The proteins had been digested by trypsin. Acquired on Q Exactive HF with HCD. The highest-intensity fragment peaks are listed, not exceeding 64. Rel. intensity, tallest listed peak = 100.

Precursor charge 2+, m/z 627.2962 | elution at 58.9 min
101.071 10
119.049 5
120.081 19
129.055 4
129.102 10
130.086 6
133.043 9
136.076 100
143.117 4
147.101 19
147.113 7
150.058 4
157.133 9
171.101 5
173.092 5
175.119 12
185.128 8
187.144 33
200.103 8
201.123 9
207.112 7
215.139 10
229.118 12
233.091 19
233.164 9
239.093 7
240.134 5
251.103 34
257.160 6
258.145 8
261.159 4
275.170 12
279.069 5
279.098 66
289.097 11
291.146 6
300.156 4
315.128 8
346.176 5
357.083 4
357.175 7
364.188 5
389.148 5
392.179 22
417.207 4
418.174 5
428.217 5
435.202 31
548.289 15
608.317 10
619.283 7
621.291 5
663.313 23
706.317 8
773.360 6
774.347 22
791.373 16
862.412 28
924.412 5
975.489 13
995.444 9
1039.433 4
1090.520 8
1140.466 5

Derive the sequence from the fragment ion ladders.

A neutral mass of 1252.578 Da follows from the precursor at m/z 627.2962 with charge 2+.

Reading the y ions from the C-terminus, with water plus a proton (19.018) as the start:
y1 147.113: +128.095 = K
y2 275.170: +128.057 = Q
y3 435.202: +160.032 = C(+57.02)
y4 548.289: +113.087 = L/I
y5 663.313: +115.024 = D
y6 791.373: +128.060 = Q
y7 862.412: +71.039 = A
y8 975.489: +113.077 = L/I
y9 1090.520: +115.031 = D
From the last y ion to the whole peptide (MH+): 163.07 = Y

b series, N-terminal end first, starting from the mass of a proton (1.007):
b2 279.098: +278.091 = perhaps D + Y, or F + M, or M + M(+15.99) (order unknown)
b3 392.179: +113.081 = L/I

Peptide match YDLAQDLC[Carbamidomethyl]QK; calc. mass 1252.576 Da. Telling L from I takes more than these masses.

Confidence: confident
Peak assignments: 101.071 imm. Q, 129.102 y1-H2O, 130.086 y1-NH3, 133.043 imm. C(cam), 136.076 imm. Y, 147.113 y1, 157.133 LA-CO internal, 185.128 LA internal, 200.103 AQ internal, 201.123 DL-CO internal, 229.118 DL internal, 251.103 a2, 257.160 y2-H2O, 258.145 y2-NH3, 275.170 y2, 279.098 b2, 289.097 C[Carbamidomethyl]Q internal, 300.156 DLA internal, 315.128 AQD internal, 357.175 QDL internal, 364.188 a3, 389.148 DLC[Carbamidomethyl] internal, 392.179 b3, 418.174 y3-NH3, 428.217 DLAQ internal, 435.202 y3, 548.289 y4, 663.313 y5, 773.360 y6-H2O, 774.347 y6-NH3, 791.373 y6, 862.412 y7, 975.489 y8, 1090.520 y9